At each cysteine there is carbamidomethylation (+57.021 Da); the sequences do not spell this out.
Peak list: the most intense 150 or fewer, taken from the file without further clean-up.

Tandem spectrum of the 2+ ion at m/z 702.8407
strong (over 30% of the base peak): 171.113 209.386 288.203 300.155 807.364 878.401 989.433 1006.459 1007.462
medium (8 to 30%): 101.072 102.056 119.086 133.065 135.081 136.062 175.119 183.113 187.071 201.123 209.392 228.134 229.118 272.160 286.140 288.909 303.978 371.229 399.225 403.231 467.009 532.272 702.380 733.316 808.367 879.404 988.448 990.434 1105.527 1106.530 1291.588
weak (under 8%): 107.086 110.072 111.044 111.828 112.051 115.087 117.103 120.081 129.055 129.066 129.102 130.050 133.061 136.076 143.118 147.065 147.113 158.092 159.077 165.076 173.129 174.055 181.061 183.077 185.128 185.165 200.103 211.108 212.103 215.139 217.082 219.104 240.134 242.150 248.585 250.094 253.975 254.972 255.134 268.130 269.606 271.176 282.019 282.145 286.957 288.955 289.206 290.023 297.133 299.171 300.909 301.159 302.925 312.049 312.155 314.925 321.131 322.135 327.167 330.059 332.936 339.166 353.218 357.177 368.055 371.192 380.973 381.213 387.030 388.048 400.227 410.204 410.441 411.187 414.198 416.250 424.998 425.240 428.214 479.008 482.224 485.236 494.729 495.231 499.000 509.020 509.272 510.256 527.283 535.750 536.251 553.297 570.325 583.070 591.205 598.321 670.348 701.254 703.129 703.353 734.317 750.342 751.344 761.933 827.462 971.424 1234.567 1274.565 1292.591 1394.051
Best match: LGEVQAGW(diox)EDLR
Posterior probability: 90%
Alternative assignments: none
Elemental formula: C60H93N17O22 | Monoisotopic mass: 1403.6681 Da | Precursor error: -0.9 ppm | Matched intensity: 69% | Cleavages seen: 11 of 11 | Protein: Spectrin beta chain (Sptbn2, Q68FG2) | Location: 1040-1051 | Organism: Mus musculus
Identified fragments:
101.072,imm. Q
102.056,imm. E
129.066,AG internal
143.118,a2
158.092,y1-NH3
159.077,GE-CO internal
171.113,b2
175.119,y1
187.071,GE internal
200.103,QA internal
201.123,EV-CO internal
211.108,EV-H2O internal
228.134,VQ internal
229.118,EV internal
268.130,GEV-H2O internal
271.176,y2-NH3
272.160,a3
282.145,b3-H2O
286.140,GEV internal
288.203,y2
289.206,y2 isotope
299.171,VQA internal
300.155,b3
301.159,b3 isotope
339.166,EVQ-H2O internal
357.177,EVQ internal
371.229,a4
381.213,b4-H2O
399.225,b4
400.227,b4 isotope
403.231,y3
414.198,GEVQ internal
428.214,EVQA internal
494.729,y8-H2O 2+
495.231,y8-H2O 2+ isotope
509.272,b5-H2O
510.256,b5-NH3
527.283,b5
532.272,y4
570.325,a6
598.321,b6
733.316,y5-NH3
734.317,y5-NH3 isotope
750.342,y5
751.344,y5 isotope
807.364,y6
808.367,y6 isotope
878.401,y7
879.404,y7 isotope
988.448,y8-H2O
989.433,y8-NH3
990.434,y8-NH3 isotope
1006.459,y8
1007.462,y8 isotope
1105.527,y9
1106.530,y9 isotope
1234.567,y10
1274.565,y11-NH3
1291.588,y11
1292.591,y11 isotope

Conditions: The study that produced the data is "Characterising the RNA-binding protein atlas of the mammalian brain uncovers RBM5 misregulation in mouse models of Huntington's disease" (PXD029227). The sample derives from Mus musculus. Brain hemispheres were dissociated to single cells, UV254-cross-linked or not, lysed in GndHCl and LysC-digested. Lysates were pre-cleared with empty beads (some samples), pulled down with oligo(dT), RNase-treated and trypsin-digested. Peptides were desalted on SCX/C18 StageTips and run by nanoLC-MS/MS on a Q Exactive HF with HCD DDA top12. The sample: material: brain hemisphere dissociated cells; genotype: wild type (R6/2 littermate); treatment: not cross-linked; extract: oligo(dT) pull-down of RNA-bound peptides; method: Q Exactive HF, C18 nanoLC, DDA. Enzymatic digestion was performed using trypsin. Fragmentation: HCD.